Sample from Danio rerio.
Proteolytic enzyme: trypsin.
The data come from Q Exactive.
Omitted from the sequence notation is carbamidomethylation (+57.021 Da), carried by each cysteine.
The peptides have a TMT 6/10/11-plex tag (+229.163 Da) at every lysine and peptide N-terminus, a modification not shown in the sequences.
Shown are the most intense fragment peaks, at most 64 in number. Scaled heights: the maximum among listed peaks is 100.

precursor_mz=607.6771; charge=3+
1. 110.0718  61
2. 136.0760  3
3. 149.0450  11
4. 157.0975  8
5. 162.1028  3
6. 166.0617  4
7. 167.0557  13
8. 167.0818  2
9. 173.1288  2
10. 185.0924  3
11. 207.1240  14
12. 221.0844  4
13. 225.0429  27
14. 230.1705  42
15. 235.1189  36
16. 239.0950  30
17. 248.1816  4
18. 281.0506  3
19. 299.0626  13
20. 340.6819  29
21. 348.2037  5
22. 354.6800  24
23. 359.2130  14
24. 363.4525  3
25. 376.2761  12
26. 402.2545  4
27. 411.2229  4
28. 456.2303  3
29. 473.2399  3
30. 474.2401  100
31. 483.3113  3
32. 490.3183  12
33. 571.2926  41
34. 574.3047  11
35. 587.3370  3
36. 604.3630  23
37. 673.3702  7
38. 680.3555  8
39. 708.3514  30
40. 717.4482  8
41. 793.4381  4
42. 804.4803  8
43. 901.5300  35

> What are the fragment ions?
110.0718 = immonium H, 157.0975 = internal PS-CO, 167.0818 = internal PS-H2O, 185.0924 = internal PS, 207.1240 = internal PH-CO, 230.1705 = whole tag, 235.1189 = internal PH, 348.2037 = internal PHI, 354.6800 = b4 2+, 359.2130 = b1, 376.2761 = y1, 411.2229 = b5 2+, 456.2303 = b2-H2O, 474.2401 = b2, 490.3183 = y2, 571.2926 = b3, 587.3370 = y3-NH3, 604.3630 = y3, 680.3555 = a4, 708.3514 = b4, 717.4482 = y4, 804.4803 = y5, 901.5300 = y6

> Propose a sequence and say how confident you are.
EDPHIVPSINNK
Estimated confidence: confident, 99%

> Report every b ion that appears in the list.
b1, b2, b3, b4 and b5.

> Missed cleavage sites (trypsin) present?
No site was missed.

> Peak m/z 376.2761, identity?
m/z 376.2761, ion y1, the last residue (K), charge 1+.

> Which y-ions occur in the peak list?
y1, y2, y3, y4, y5 and y6.